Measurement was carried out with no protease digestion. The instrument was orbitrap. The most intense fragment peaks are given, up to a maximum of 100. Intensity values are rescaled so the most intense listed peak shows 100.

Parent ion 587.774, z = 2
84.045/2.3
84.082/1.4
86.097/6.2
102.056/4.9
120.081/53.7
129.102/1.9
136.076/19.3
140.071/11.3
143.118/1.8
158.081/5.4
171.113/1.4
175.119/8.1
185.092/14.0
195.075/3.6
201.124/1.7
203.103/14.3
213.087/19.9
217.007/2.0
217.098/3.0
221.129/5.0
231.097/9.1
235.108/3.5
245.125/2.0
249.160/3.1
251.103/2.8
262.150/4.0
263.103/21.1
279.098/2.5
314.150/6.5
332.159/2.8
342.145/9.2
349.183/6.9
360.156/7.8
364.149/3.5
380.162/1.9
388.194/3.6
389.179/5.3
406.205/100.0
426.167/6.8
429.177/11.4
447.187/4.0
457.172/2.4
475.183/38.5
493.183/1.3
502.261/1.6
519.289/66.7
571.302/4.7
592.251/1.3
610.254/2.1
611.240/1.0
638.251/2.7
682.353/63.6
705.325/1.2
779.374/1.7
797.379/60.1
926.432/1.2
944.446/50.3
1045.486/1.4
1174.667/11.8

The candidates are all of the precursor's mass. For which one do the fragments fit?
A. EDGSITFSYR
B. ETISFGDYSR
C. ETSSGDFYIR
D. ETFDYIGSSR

D; ETFDYIGSSR. Ion types: b and y; matched: 2 for A, 5 for B, 4 for C and 10 for D.

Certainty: confident
Peak assignments:
y1	175.119
y2	262.150
y3	349.183
y4	406.205
y5	519.289
y6	682.353
y7	797.379
y8	944.446
y9	1045.486
b2	231.097
y2-NH3	245.125
y3-NH3	332.159
y4-H2O	388.194
y4-NH3	389.179
y5-NH3	502.261
y7-H2O	779.374
y8-H2O	926.432
b2-H2O	213.087
b3-H2O	360.156
b4-H2O	475.183
b5-H2O	638.251
a1	102.056
a2	203.103
internal IG-CO	143.118
internal IG	171.113
internal FD-CO	235.108
internal DY-CO	251.103
internal FD	263.103
internal DY	279.098
internal TFD	364.149
internal FDY	426.167
imm E-H2O	84.045
imm L/I	86.097
imm F	120.081
imm Y	136.076